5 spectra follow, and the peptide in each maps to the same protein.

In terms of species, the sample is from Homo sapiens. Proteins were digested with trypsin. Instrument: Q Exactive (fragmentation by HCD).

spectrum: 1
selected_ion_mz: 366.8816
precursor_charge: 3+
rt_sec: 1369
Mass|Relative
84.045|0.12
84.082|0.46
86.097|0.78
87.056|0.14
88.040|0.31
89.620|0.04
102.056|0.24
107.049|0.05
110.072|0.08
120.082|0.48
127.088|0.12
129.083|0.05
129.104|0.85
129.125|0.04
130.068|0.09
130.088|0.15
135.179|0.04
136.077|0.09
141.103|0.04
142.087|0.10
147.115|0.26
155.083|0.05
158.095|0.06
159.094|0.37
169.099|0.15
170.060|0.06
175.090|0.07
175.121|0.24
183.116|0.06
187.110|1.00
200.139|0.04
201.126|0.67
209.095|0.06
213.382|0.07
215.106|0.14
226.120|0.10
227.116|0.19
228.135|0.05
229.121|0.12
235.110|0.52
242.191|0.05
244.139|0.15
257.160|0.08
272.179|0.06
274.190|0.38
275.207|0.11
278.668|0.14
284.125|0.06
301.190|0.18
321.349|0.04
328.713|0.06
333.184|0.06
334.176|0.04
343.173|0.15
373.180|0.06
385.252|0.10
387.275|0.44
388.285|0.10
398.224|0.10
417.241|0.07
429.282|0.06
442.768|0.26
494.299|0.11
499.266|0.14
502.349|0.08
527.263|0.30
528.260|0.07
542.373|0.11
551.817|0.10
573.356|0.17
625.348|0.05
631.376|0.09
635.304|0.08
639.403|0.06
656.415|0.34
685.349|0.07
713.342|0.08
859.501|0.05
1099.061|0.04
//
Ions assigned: 84.082 = immonium K-NH3 | 86.097 = immonium L/I | 87.056 = immonium N | 88.040 = a1 | 129.104 = y1-H2O | 130.088 = y1-NH3 | 147.115 = y1 | 187.110 = a2 | 215.106 = b2 | 301.190 = y3 | 328.713 = y6^2+ | 385.252 = y7^2+ | 429.282 = y4 | 442.768 = y8^2+ | 542.373 = y5 | 656.415 = y6
What it could be:
  DVDLNLKGPK	0.99

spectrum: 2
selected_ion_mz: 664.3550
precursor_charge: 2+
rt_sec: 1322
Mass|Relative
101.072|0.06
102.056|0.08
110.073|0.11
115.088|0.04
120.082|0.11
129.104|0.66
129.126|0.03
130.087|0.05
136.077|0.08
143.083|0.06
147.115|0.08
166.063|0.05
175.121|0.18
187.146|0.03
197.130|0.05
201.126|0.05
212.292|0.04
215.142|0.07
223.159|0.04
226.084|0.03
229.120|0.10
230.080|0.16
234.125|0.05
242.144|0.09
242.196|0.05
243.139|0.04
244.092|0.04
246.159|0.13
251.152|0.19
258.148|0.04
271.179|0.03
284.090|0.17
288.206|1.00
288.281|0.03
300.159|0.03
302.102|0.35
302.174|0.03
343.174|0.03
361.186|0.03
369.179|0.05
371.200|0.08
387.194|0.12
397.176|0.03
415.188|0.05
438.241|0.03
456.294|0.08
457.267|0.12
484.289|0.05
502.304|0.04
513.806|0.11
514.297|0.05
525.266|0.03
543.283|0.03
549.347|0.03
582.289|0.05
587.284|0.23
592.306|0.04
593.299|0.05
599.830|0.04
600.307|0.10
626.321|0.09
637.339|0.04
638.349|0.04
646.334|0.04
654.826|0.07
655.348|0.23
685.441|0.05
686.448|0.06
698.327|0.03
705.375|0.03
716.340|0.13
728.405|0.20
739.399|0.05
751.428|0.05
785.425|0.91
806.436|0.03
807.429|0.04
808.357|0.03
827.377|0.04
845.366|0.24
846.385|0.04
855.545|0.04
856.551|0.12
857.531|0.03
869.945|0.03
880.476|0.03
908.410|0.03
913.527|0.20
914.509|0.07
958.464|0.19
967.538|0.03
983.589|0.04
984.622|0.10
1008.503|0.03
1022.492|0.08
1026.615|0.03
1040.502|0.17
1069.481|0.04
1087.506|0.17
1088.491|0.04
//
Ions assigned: 102.056 = a1 | 175.121 = y1 | 201.126 = int(DL-CO) | 229.120 = int(DL) | 271.179 = y2-NH3 | 284.090 = b3-H2O | 288.206 = y2 | 302.102 = b3 | 387.194 = a4 | 397.176 = b4-H2O | 415.188 = b4 | 457.267 = y8^2+ | 484.289 = y4-H2O | 502.304 = y4 | 513.806 = y9^2+ | 543.283 = b5 | 582.289 = b6-H2O | 599.830 = y11^2+ | 600.307 = b6 | 655.348 = precursor-H2O^2+ | 728.405 = y6 | 785.425 = y7 | 913.527 = y8 | 1022.492 = b10-H2O | 1026.615 = y9 | 1040.502 = b10
What it could be:
  EGDLKGPEVDIR	0.99

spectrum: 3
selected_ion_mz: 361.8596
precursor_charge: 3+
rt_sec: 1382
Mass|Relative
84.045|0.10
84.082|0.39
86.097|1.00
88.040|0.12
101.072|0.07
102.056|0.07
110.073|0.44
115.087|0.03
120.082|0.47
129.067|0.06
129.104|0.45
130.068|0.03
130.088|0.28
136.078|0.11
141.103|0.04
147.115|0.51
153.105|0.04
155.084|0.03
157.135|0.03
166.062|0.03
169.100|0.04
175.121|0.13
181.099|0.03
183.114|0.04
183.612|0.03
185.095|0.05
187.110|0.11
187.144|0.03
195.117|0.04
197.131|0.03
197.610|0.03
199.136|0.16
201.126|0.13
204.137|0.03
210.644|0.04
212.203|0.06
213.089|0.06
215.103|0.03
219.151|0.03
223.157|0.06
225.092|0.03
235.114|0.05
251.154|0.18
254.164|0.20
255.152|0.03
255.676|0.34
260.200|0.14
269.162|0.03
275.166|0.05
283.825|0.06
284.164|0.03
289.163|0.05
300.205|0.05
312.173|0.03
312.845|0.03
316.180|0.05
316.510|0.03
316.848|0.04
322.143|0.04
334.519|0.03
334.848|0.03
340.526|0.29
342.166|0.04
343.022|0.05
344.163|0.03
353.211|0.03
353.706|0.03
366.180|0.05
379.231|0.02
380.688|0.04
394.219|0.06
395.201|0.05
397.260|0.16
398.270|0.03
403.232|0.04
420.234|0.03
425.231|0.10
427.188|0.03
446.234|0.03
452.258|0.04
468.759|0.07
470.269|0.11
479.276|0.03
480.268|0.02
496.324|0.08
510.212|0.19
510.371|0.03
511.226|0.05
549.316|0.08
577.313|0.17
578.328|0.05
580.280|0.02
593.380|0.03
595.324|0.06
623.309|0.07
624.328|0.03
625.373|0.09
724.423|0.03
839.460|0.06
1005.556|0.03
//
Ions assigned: 84.082 = immonium K-NH3 | 86.097 = immonium L/I | 88.040 = immonium D | 110.073 = immonium H | 129.104 = y1-H2O | 130.088 = y1-NH3 | 147.115 = y1 | 181.099 = b2-CH4SO | 199.136 = y3^2+ | 255.676 = y4^2+ | 260.200 = y2 | 312.845 = y8^3+ | 340.526 = precursor-CH4SO^3+ | 366.180 = int(DLH) | 397.260 = y3 | 420.234 = y7^2+ | 427.188 = int(PDVD) | 468.759 = y8^2+ | 623.309 = b6-CH4SO | 625.373 = y5 | 839.460 = y7
What it could be:
  M[Oxidation]PDVDLHLK	0.95

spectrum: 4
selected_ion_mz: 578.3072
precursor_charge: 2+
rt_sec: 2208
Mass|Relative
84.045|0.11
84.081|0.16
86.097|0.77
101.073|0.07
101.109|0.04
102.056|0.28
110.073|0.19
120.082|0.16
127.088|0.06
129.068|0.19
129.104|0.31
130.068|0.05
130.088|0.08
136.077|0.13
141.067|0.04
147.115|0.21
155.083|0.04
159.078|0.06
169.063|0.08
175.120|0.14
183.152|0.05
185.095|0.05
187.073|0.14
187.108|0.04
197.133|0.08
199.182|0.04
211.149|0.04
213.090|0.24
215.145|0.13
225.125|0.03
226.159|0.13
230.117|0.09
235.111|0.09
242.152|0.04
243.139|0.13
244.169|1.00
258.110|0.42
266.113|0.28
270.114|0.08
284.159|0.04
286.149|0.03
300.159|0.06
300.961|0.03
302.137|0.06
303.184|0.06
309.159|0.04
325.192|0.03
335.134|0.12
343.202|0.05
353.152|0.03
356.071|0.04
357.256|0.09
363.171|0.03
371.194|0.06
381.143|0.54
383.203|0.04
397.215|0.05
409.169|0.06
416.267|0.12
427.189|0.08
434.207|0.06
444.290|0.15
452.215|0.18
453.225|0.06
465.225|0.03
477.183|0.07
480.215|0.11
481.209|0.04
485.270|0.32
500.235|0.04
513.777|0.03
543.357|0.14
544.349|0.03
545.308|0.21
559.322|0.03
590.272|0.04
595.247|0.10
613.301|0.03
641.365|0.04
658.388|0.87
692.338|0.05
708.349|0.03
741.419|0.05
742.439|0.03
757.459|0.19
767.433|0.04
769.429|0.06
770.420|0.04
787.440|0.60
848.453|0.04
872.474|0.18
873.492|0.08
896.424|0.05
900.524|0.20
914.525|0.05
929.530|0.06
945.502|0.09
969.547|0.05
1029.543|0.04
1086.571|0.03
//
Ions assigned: 84.045 = immonium E-H2O | 84.081 = immonium K-NH3 | 86.097 = immonium L/I | 101.109 = immonium K | 102.056 = a1 | 127.088 = int(GP-CO) | 129.104 = y1-H2O | 130.088 = y1-NH3 | 147.115 = y1 | 155.083 = int(GP) | 159.078 = a2 | 169.063 = b2-H2O | 183.152 = int(LP-CO) | 185.095 = int(PD-CO) | 187.073 = b2 | 211.149 = int(LP) | 213.090 = int(PD) | 226.159 = y2-H2O | 244.169 = y2 | 266.113 = b3-H2O | 270.114 = int(GPD) | 302.137 = int(DVS) | 357.256 = y3 | 381.143 = b4-H2O | 427.189 = int(PDVD) | 444.290 = y4 | 480.215 = b5-H2O | 485.270 = y9^2+ | 513.777 = y10^2+ | 543.357 = y5 | 595.247 = b6-H2O | 641.365 = y6-NH3 | 658.388 = y6 | 757.459 = y7 | 872.474 = y8 | 969.547 = y9
What it could be:
  EGPDVDVSLPK	0.99

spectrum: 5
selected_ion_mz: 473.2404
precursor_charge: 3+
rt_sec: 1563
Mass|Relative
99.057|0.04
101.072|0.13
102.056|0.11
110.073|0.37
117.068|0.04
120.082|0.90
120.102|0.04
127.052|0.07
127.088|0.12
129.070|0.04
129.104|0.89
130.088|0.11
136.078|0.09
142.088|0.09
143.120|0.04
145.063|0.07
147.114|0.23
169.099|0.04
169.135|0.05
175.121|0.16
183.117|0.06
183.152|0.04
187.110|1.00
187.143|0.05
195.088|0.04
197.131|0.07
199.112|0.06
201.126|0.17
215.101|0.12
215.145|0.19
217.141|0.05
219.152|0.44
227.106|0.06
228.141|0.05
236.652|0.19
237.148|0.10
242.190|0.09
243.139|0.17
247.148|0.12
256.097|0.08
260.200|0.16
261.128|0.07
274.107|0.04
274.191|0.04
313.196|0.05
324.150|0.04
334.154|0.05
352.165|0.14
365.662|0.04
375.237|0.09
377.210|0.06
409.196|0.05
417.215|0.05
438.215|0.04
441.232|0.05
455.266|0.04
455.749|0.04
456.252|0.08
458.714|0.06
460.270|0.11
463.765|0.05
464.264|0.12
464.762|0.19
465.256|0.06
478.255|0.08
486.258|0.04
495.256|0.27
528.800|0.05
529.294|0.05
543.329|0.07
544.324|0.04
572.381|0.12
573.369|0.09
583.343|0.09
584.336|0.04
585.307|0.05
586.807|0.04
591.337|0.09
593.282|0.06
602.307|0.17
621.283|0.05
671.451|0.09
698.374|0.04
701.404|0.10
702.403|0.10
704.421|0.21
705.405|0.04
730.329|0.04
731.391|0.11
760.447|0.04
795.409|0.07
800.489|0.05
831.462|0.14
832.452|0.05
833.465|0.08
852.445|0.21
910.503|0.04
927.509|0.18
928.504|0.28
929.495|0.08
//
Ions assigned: 110.073 = immonium H | 129.104 = y1-H2O | 130.088 = y1-NH3 | 147.114 = y1 | 187.110 = a2 | 215.101 = b2 | 242.190 = y2-H2O | 260.200 = y2 | 352.165 = int(DVH) | 486.258 = y8-H2O^2+ | 495.256 = y8^2+ | 583.343 = y4 | 602.307 = y10^2+ | 698.374 = y5 | 795.409 = y6 | 852.445 = y7
What it could be:
  DVDVHGPDWHLK	0.99

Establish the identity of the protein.
Neuroblast differentiation-associated protein AHNAK (AHNAK, Q09666).